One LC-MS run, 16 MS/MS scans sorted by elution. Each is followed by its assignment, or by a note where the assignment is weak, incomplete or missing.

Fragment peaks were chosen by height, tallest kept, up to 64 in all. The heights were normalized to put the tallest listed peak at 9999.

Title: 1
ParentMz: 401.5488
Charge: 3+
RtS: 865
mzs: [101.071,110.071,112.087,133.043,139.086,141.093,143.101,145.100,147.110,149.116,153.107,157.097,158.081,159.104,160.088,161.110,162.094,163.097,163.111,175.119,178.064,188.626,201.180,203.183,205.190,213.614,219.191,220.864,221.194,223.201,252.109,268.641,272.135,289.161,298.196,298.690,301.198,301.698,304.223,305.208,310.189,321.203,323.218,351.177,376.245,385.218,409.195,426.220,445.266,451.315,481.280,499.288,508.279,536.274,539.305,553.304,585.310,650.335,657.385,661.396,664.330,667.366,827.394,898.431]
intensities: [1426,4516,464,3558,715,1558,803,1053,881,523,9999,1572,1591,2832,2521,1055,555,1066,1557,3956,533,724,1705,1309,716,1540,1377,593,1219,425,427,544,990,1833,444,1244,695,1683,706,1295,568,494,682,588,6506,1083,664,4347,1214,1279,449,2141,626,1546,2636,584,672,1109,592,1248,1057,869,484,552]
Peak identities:
175.119,y1 +R
289.161,y2 +N
426.220,y3 +H
213.614,y3++
539.305,y4 +L
667.366,y5 +Q
827.394,y6 +C(+57.02)
376.245,b1 +(+304.21)-A
536.274,b2 +C(+57.02)
664.330,b3 +Q
272.135,y2-NH3
409.195,y3-NH3
650.335,y5-NH3
508.279,a2
101.071,imm(Q)
110.071,imm(H)
112.087,imm(R-NH3)
133.043,imm(C(cam))
ID: (+304.21)-AC(+57.02)QLHNR, probability 99%
Precursor mass error: -3.9 ppm
Observed mass: 1201.625 Da
Order not fixed by the main ion series: none

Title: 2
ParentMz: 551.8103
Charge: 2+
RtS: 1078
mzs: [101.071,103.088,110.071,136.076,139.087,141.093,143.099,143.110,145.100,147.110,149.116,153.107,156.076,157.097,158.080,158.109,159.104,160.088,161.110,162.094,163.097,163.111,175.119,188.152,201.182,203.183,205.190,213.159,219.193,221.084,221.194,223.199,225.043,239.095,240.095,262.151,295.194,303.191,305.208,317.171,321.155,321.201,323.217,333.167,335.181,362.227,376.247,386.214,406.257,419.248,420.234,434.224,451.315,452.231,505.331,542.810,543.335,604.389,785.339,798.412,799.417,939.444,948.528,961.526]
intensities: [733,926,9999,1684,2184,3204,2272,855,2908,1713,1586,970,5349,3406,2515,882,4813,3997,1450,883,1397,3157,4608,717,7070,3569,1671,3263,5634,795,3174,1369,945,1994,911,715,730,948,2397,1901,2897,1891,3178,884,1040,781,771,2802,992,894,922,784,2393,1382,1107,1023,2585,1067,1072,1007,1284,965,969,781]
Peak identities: nothing assigned
ID: no confident match
Observed mass: 1101.606 Da

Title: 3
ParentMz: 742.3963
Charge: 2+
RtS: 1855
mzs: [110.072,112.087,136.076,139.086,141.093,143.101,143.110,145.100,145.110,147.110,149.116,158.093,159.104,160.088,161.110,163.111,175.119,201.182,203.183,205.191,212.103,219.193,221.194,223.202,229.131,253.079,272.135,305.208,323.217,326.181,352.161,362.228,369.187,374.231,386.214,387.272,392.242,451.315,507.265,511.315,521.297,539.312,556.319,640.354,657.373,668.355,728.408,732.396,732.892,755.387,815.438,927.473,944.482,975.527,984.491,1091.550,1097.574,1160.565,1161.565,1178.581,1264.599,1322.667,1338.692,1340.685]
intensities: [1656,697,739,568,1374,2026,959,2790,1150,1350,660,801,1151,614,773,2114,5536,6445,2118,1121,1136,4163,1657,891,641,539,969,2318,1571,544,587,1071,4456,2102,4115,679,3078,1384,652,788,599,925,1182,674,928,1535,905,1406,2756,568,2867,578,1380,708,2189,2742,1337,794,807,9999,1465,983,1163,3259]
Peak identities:
175.119,y1 +R
386.214,y3 +PN
556.319,y5 +GI
657.373,y6 +T
728.408,y7 +A
815.438,y8 +S
944.482,y9 +E
1091.550,y10 +F
392.242,b1 +(+304.21)-S
539.312,b2 +F
668.355,b3 +E
755.387,b4 +S
927.473,b6 +AT
984.491,b7 +G
1097.574,b8 +I
158.093,y1-NH3
272.135,y2-NH3
369.187,y3-NH3
521.297,b2-H2O
511.315,a2
640.354,a3
732.892,precursor-H2O++
112.087,imm(R-NH3)
ID: (+304.21)-SFESATGIPNR isolated at M+1, probability 99%
Protein match: Hemocyanin (C7M84_003447, A0A3R7N5I8)
Residues: 499-509
Observed mass: 1482.778 Da (M+1 peak)
Order not fixed by the main ion series: P9-N10

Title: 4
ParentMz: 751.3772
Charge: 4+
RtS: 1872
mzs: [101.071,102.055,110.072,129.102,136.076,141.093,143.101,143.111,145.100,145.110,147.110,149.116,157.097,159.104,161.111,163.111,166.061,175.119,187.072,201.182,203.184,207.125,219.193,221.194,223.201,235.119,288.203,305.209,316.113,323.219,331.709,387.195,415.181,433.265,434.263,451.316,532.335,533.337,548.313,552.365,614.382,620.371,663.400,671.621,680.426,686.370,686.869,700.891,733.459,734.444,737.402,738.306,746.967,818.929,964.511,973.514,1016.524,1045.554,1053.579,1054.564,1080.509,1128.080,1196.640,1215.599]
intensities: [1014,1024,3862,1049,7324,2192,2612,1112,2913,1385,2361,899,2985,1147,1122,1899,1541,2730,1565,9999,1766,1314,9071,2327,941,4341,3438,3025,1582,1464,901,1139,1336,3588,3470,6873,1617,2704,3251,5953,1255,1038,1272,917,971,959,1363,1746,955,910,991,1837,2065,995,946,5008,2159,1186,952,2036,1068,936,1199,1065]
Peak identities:
451.316,y1 +K(+304.21)
552.365,y2 +T
680.426,y3 +Q
1128.080,y18++
157.097,b2 +VG
415.181,b4 +EE
1080.509,b21++
663.400,y3-NH3
331.709,y3-H2O++
129.102,a2
316.113,internal GEE
101.071,imm(Q)
102.055,imm(E)
110.072,imm(H)
136.076,imm(Y)
ID: VGEEVPHPGIANPNIHGPDDNYQTK(+304.21), probability 90%
Precursor mass error: -1.3 ppm
Protein match: Innexin (inx, A0A3R7MI87)
Residues: 84-108
Observed mass: 3001.480 Da
Order not fixed by the main ion series: V1-G2, V5-H7, P8-N21

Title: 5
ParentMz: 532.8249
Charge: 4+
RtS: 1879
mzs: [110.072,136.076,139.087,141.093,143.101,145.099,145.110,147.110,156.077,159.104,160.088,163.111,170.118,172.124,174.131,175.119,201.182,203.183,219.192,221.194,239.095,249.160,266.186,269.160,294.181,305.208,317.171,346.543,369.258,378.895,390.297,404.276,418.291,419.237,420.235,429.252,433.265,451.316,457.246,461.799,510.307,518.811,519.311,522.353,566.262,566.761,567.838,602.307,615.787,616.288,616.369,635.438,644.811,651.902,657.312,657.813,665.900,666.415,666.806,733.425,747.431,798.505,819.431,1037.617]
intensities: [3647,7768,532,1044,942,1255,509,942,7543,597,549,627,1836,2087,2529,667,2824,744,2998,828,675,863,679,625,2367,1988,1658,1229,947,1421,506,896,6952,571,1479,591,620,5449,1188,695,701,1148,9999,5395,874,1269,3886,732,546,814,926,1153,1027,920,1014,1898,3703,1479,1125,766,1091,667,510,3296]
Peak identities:
451.316,y1 +K(+304.21)
522.353,y2 +A
635.438,y3 +L
798.505,y4 +Y
369.258,b1++ +(+304.21)-K(+304.21)
461.799,b3++ +AN
1037.617,b4 +D
519.311,b4++
567.838,b5++ +P
616.369,b6++ +P
665.900,b7++ +V
747.431,b8++ +Y
510.307,b4-H2O++
294.181,internal PPV
457.246,internal PPVY
136.076,imm(Y)
ID: (+304.21)-K(+304.21)ANDPPVYLAK(+304.21), probability 99%
Precursor mass error: -5.4 ppm
Protein match: Protein disulfide-isomerase (C7M84_004883, A0A423TJ95)
Residues: 66-76
Observed mass: 2127.270 Da
Order not fixed by the main ion series: A2-N3

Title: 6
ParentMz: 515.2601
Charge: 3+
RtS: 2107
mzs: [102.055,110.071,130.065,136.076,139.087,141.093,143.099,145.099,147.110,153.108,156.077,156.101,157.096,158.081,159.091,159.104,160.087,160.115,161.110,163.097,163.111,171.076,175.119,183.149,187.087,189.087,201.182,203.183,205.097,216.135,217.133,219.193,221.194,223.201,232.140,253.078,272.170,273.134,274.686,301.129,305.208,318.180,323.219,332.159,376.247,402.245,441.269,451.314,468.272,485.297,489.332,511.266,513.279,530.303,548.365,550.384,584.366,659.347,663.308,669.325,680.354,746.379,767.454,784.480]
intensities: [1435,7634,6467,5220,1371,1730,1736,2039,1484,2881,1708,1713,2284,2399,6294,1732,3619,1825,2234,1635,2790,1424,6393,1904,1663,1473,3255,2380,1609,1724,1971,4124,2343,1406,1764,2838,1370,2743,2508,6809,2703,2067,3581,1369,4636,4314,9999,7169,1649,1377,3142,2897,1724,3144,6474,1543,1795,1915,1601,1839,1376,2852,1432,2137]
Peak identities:
175.119,y1 +R
232.140,y2 +G
402.245,y4 +GI
530.303,y5 +Q
659.347,y6 +E
746.379,y7 +S
301.129,b2 +HY
511.266,b4 +PI
513.279,y5-NH3
273.134,a2
102.055,imm(E)
110.071,imm(H)
136.076,imm(Y)
159.091,imm(W)
ID: HYPIWTSEQGIGR, probability 99%
Precursor mass error: +0.4 ppm
Protein match: Glycoside hydrolase family 31 TIM barrel domain-containing protein (C7M84_007924, A0A3R7M6W2)
Residues: 175-187
Observed mass: 1542.758 Da
Order not fixed by the main ion series: H1-Y2, P3-I4, W5-T6, G10-I11

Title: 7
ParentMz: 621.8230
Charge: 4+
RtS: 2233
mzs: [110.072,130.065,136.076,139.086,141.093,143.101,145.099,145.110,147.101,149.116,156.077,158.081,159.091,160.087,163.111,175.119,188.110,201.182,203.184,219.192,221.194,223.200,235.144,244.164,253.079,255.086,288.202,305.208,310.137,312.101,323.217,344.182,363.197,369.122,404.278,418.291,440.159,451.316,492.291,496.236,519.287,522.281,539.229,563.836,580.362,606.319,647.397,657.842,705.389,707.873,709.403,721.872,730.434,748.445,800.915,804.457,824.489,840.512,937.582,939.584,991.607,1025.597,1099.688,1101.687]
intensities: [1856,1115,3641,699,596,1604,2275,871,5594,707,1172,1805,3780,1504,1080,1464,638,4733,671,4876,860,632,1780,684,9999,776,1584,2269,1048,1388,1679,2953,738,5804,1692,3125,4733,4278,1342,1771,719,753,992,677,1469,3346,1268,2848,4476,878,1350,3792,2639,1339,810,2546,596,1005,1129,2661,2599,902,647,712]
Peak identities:
451.316,y1 +K(+304.21)
580.362,y2 +E
709.403,y3 +E
492.291,b3++ +(+304.21)-K(+304.21)MD
657.842,b6++ +ESD
721.872,b7++ +Q
159.091,imm(W)
ID: (+304.21)-K(+304.21)MDESDQWFEEK(+304.21), probability 80%
Observed mass: 2483.263 Da

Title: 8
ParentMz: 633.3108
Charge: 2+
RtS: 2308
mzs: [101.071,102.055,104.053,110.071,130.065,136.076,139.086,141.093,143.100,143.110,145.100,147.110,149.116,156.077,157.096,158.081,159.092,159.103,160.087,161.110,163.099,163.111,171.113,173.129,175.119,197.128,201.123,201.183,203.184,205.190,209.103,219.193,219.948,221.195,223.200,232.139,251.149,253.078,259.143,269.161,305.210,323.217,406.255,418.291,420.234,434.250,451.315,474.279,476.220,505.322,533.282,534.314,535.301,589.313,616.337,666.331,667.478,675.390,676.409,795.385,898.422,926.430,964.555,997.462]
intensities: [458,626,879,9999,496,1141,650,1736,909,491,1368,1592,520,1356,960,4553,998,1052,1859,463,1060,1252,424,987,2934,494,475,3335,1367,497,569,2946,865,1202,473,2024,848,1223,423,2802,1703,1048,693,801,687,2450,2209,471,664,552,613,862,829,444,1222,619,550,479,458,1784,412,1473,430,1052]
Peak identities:
269.161,y2 +HL
406.255,b1 +(+304.21)-T
535.301,b2 +E
795.385,b4 +ME
926.430,b5 +M
997.462,b6 +A
251.149,y2-H2O
102.055,imm(E)
104.053,imm(M)
110.071,imm(H)
305.210,tag ion
ID: (+304.21)-TEMEMAHL, probability 80%
Observed mass: 1264.607 Da

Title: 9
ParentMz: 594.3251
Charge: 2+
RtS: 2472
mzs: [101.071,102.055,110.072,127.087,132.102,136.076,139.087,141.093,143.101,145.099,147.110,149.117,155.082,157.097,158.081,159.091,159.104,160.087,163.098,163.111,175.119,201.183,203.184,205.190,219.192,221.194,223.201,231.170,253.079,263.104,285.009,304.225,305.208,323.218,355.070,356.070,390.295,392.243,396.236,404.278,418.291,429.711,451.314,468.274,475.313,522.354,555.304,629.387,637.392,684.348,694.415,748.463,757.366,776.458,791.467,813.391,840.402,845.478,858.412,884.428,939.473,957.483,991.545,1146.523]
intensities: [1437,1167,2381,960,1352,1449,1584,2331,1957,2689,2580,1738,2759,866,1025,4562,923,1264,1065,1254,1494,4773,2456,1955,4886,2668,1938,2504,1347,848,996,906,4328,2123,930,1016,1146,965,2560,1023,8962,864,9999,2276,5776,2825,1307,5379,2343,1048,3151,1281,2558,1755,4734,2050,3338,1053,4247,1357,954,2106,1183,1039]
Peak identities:
132.102,y1 +I
231.170,y2 +V
468.274,b1 +(+304.21)-Y
555.304,b2 +S
757.366,b4 +SD
858.412,b5 +T
957.483,b6 +V
840.402,b5-H2O
939.473,b6-H2O
136.076,imm(Y)
ID: (+304.21)-YSSDTVVI, probability 85%
Precursor mass error: -2.7 ppm
Protein match: TEP1-F (C7M84_007739, A0A3R7MMK2)
Residues: 399-406
Observed mass: 1186.636 Da
Order not fixed by the main ion series: S3-D4

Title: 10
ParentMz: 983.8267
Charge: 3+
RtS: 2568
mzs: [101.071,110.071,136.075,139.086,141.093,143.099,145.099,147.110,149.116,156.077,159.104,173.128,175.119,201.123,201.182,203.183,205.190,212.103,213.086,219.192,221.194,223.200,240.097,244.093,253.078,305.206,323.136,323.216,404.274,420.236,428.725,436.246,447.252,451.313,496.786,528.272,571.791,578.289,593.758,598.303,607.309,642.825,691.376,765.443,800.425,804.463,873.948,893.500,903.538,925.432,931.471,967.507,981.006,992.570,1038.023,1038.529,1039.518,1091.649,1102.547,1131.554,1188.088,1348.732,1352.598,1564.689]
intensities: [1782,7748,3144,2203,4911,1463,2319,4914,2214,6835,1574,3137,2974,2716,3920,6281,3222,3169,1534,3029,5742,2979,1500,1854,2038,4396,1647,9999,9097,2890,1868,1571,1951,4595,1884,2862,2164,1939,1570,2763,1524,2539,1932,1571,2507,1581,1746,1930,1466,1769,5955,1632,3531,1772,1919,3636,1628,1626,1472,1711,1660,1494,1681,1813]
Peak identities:
175.119,y1 +R
578.289,y6
691.376,y7 +I
804.463,y8 +I
903.538,y9 +V
420.236,b1 +(+304.21)-D
428.725,b5++
528.272,b7++ +AQ
571.791,b8++ +S
607.309,b9++ +A
642.825,b10++ +A
1038.529,b7-NH3
598.303,b9-H2O++
101.071,imm(Q)
110.071,imm(H)
ID: (+304.21)-DIGEHAQSAAFSNN(+0.98)GEIVIIGTTSGR, probability 25%; else (+304.21)-DIGEHAQSAAFSN(+0.98)NGEIVIIGTTSGR, probability 5%
The fragments leave the site open.
Observed mass: 2948.458 Da

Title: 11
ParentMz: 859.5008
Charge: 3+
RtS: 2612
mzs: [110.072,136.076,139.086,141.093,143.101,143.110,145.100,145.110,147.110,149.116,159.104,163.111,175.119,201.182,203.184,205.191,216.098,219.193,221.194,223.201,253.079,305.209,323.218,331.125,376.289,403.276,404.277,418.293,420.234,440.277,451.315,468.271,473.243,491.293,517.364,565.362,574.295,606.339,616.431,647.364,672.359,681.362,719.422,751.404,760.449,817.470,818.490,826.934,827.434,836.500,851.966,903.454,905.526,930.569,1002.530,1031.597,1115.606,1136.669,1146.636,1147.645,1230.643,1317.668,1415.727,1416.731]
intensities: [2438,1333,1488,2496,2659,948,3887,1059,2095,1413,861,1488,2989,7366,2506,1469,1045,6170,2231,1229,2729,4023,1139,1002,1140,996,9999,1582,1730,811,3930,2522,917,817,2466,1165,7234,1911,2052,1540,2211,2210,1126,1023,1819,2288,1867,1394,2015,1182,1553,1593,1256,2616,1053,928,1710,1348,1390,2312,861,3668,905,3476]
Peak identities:
451.315,y1 +K(+304.21)
836.500,y9++
404.277,b1 +(+304.21)-V
517.364,b2 +L
616.431,b3 +V
905.526,b6 +SSN(+0.98)
376.289,a1
ID: (+304.21)-VLVSSN(+0.98)FDEVALNK(+304.21)K(+304.21), probability 45%
Observed mass: 2575.481 Da

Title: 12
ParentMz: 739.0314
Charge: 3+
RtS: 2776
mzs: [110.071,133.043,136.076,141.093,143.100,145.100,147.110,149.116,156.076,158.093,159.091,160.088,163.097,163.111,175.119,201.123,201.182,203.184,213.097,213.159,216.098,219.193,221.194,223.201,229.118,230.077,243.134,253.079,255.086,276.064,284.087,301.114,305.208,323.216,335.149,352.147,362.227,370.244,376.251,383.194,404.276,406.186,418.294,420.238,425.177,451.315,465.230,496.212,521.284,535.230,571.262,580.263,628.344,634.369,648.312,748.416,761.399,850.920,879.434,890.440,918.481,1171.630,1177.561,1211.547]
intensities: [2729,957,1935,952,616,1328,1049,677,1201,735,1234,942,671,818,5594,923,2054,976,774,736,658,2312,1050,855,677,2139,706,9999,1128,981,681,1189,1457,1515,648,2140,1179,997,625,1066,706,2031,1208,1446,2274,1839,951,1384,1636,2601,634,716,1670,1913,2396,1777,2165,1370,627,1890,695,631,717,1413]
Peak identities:
175.119,y1 +R
335.149,y2 +C(+57.02)
406.186,y3 +A
535.230,y4 +E
648.312,y5 +L
761.399,y6 +L
890.440,y7 +E
420.238,b1 +(+304.21)-D
521.284,b2 +T
634.369,b3 +I
748.416,b4 +N
1211.547,b8
158.093,y1-NH3
918.481,b6-H2O
133.043,imm(C(cam))
ID: (+304.21)-DTINTSC(+57.02)DLELLEAC(+57.02)R isolated at M+1, probability 99%
Protein match: Myosin heavy chain 95F (C7M84_004924, A0A3R7N3Q3)
Residues: 1031-1046
Observed mass: 2214.072 Da (M+1 peak)
Order not fixed by the main ion series: T5-D8

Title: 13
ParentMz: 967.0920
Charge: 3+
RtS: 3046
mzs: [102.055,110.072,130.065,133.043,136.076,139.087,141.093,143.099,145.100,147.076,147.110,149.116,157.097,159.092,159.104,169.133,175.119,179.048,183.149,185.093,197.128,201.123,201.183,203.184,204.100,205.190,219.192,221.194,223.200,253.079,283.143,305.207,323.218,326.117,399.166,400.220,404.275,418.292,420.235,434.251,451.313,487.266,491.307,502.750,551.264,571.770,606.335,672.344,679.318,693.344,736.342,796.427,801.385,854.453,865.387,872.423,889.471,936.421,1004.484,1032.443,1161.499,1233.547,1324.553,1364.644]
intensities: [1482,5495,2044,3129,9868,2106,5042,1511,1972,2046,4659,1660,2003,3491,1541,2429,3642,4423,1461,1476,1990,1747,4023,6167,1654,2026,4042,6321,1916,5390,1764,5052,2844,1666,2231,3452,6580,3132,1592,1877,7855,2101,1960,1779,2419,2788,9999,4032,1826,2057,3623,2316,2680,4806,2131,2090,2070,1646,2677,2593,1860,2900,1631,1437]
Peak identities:
175.119,y1 +R
551.264,y5
679.318,y7 +GA
736.342,y8 +G
865.387,y9 +E
936.421,y10 +A
404.275,b1 +(+304.21)-V
491.307,b2 +S
606.335,b3 +D
889.471,b5 +PW
1004.484,b6 +D
1364.644,b9 +C(+57.02)SL
672.344,y8-CH4SO
801.385,y9-CH4SO
872.423,y10-CH4SO
1161.499,y12-CH4SO
1324.553,y13-CH4SO
1233.547,b8-H2O
399.166,internal DPW
102.055,imm(E)
133.043,imm(C(cam))
136.076,imm(Y)
159.092,imm(W)
ID: (+304.21)-VSDPWDC(+57.02)SLFYEC(+57.02)AEGGAGTAM(+15.99)R, probability 99%
Precursor mass error: -0.8 ppm
Protein match: Peritrophin-44-like protein (C7M84_000706, A0A423TVS6)
Residues: 103-125
Observed mass: 2898.254 Da
Order not fixed by the main ion series: P4-W5, C7-L9, F10-C13, G17-A18, G19-M22

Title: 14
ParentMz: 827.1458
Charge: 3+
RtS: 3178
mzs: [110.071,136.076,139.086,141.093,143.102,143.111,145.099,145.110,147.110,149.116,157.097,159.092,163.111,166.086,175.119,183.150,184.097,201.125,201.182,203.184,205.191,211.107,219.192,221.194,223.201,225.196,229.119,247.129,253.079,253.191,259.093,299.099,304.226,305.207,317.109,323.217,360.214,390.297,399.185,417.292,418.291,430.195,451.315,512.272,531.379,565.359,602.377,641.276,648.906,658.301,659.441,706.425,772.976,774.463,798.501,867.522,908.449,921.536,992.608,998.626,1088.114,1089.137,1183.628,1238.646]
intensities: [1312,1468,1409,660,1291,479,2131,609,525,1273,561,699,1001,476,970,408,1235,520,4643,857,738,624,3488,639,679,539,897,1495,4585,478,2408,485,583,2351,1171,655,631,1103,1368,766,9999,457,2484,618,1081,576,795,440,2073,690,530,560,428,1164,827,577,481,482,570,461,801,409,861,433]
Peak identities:
451.315,y1 +K(+304.21)
565.359,y2 +N
648.906,y6++
706.425,y7++ +N(+0.98)
418.291,b1 +(+304.21)-L
531.379,b2 +L
659.441,b3 +Q
774.463,b4 +N(+0.98)
921.536,b5 +F
1183.628,b7 +FN(+0.98)
390.297,a1
ID: (+304.21)-LLQN(+0.98)FFN(+0.98)GK(+304.21)ELNK(+304.21), probability 95%
Precursor mass error: -3.8 ppm
Protein match: Heat shock protein 70 (C7M84_020136, A0A423SCR7)
Residues: 330-342
Observed mass: 2478.416 Da
Order not fixed by the main ion series: G8-L11

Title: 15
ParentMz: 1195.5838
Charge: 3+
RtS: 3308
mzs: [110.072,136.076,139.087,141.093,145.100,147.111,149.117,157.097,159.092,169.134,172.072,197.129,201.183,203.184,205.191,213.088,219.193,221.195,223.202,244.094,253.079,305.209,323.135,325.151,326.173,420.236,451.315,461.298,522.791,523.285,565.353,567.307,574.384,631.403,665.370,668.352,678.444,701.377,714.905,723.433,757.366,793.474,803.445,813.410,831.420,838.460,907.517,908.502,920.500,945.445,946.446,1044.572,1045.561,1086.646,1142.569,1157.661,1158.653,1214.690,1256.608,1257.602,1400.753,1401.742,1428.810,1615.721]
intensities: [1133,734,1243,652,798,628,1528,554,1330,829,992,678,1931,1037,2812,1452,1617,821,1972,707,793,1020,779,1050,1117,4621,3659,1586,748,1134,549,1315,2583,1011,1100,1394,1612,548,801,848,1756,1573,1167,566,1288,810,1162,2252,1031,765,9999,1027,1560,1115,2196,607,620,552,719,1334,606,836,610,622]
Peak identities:
451.315,y1 +K(+304.21)
678.444,y3 +NI
793.474,y4 +D
908.502,y5 +N(+0.98)
1045.561,y6 +H
523.285,y6++
1158.653,y7 +L
1401.742,y9 +NE
701.377,y9++
920.500,y13++
420.236,b1 +(+304.21)-D
567.307,b2 +F
668.352,b3 +T
831.420,b4 +Y
946.446,b5 +D
1142.569,b7 +PV
1256.608,b8 +N
813.410,b4-H2O
169.134,internal PV-CO
197.129,internal PV
213.088,internal DP
244.094,internal NE
326.173,internal PDL
110.072,imm(H)
136.076,imm(Y)
159.092,imm(W)
ID: (+304.21)-DFTYDPVNWGDMPDLINELHN(+0.98)DNIK(+304.21), probability 50%; else (+304.21)-DFTYDPVN(+0.98)WGDMPDLINELHNDNIK(+304.21), probability 35%; else (+304.21)-DFTYDPVNWGDMPDLIN(+0.98)ELHNDNIK(+304.21), probability 10%
The fragments leave the site open.
Protein match: Alpha glucosidase (C7M84_017722, A0A423SJF6)
Residues: 354-378
Observed mass: 3583.730 Da

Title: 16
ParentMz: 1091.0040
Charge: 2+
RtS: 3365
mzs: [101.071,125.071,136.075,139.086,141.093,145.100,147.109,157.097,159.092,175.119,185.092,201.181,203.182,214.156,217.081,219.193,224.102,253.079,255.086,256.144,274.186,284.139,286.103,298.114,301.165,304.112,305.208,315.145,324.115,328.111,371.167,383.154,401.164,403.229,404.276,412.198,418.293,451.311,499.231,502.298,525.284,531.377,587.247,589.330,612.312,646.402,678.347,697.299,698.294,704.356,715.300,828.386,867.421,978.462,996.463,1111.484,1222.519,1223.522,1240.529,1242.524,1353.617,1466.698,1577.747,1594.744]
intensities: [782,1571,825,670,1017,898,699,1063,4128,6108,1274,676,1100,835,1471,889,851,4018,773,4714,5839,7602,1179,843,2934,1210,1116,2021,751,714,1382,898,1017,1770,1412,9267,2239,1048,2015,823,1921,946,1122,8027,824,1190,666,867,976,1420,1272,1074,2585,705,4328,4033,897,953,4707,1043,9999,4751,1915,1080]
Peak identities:
175.119,y1 +R
274.186,y2 +V
403.229,y3 +E
502.298,y4 +V
589.330,y5 +S
704.356,y6 +D
867.421,y7 +Y
996.463,y8 +E
1111.484,y9 +D
1240.529,y10 +E
1353.617,y11 +L
1466.698,y12 +I
1594.744,y13 +Q
217.081,b2 +TD
304.112,b3 +S
401.164,b4 +P
587.247,b5 +W
715.300,b6 +Q
828.386,b7 +I
978.462,y8-H2O
1222.519,y10-H2O
1223.522,y10-NH3
1577.747,y13-NH3
286.103,b3-H2O
383.154,b4-H2O
697.299,b6-H2O
157.097,internal SP-CO
185.092,internal SP
256.144,internal PW-CO
284.139,internal PW
315.145,internal WQ
412.198,internal PWQ
499.231,internal SPWQ
525.284,internal PWQI
101.071,imm(Q)
136.075,imm(Y)
159.092,imm(W)
ID: TDSPWQILEDEYDSVEVR, probability 99%
Precursor mass error: +1.1 ppm
Protein match: Beta-1,3-glucan-binding protein (C7M84_006714, A0A3R7PKG4)
Residues: 500-517
Observed mass: 2179.993 Da
Order not fixed by the main ion series: T1-D2

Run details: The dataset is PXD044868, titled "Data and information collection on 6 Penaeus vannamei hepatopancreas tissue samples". Sample origin: Penaeus vannamei. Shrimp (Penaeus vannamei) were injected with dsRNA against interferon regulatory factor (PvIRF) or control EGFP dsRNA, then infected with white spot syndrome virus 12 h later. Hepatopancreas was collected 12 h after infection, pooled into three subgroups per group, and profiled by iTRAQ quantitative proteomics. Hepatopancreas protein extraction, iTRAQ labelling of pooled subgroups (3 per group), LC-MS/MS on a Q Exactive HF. Sample conditions: material: hepatopancreas; treatment: white spot syndrome virus infection; time: 12 h post infection. Enzyme used for proteolysis: trypsin. Instrument | Q Exactive HF.